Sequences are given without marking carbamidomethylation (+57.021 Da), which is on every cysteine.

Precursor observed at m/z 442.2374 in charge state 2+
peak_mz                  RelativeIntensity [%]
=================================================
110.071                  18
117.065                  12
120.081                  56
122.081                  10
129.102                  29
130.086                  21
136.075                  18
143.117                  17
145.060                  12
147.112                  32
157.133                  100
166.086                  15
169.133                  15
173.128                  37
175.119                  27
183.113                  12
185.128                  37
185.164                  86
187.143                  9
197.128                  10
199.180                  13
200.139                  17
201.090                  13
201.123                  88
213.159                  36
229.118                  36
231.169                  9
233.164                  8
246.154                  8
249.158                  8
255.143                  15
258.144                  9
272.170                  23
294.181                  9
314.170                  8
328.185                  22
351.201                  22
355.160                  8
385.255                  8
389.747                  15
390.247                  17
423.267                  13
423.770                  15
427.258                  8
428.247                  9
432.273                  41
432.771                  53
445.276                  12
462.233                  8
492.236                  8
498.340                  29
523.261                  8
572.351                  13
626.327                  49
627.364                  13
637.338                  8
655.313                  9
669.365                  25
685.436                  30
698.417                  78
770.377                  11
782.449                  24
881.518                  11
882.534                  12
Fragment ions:
ion	m/z
y1 +K	147.112
y2 +F	294.181
y3 +G	351.201
y5 +FQ	626.327
b2 +SG	145.060
b3 +I	258.144
y1-H2O	129.102
y1-NH3	130.086
y4-NH3	462.233
a2	117.065
immonium F	120.081
Call: SGIFQGFK (moderate)
Precursor neutral mass: 882.460 Da

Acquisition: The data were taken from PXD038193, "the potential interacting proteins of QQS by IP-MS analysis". Organism of origin: Arabidopsis thaliana. Sample details: material: anthers; time: flower stage 12-15; genotype: QQS overexpression (35S:QQS-GFP); extract: anti-GFP immunoprecipitation. The protein sample was treated with trypsin for digestion. Measured on LTQ (HCD).